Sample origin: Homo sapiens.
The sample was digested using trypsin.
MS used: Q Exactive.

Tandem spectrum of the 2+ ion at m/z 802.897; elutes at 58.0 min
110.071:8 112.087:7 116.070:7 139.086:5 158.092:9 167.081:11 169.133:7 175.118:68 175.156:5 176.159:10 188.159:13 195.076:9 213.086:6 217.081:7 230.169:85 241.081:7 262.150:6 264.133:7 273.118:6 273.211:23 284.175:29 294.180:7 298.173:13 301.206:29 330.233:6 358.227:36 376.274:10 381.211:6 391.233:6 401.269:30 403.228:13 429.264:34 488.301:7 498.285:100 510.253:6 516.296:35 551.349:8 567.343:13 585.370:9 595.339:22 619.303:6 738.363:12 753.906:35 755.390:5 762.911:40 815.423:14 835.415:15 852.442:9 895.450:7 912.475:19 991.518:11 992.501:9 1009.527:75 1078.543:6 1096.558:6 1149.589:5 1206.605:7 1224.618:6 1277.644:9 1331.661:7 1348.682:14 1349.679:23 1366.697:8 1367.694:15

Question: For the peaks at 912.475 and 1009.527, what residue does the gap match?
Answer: The residue mass of proline (P) is 97.053, which matches the gap of 97.052.

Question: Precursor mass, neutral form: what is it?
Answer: 1603.779 Da, obtained as 2 × (m/z − 1.00728).

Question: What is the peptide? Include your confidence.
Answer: [TMT6plex]-AGAS[Phospho]PPPVSELDR (prob. 99%)

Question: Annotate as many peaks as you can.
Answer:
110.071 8 none
112.087 7 immonium R-17
116.070 7 none
139.086 5 none
158.092 9 y1-17
167.081 11 none
169.133 7 none
175.118 68 y1
175.156 5 none
176.159 10 none
188.159 13 none
195.076 9 none
213.086 6 none
217.081 7 internal SE
230.169 85 tag ion
241.081 7 none
262.150 6 none
264.133 7 none
273.118 6 y2-17
273.211 23 a1
284.175 29 none
294.180 7 internal PPV
298.173 13 none
301.206 29 b1
330.233 6 a2
358.227 36 b2
376.274 10 none
381.211 6 internal PPVS
391.233 6 internal PPPV
401.269 30 a3
403.228 13 y3
429.264 34 b3
488.301 7 none
498.285 100 b4-98
510.253 6 internal PPVSE
516.296 35 none
551.349 8 none
567.343 13 none
585.370 9 none
595.339 22 b5-98
619.303 6 y5
738.363 12 none
753.906 35 precursor-98^2+
755.390 5 none
762.911 40 none
815.423 14 y7
835.415 15 none
852.442 9 none
895.450 7 y8-17
912.475 19 y8
991.518 11 y9-18
992.501 9 y9-17
1009.527 75 y9
1078.543 6 y10-98
1096.558 6 none
1149.589 5 y11-98
1206.605 7 y12-98
1224.618 6 none
1277.644 9 none
1331.661 7 none
1348.682 14 none
1349.679 23 none
1366.697 8 none
1367.694 15 none

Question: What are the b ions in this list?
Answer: b1, b2 and b3.

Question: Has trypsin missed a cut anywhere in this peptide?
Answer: No, none.

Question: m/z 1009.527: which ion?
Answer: The identity of the m/z 1009.527 peak is y9: the last 9 residues (PPPVSELDR), charge 1+.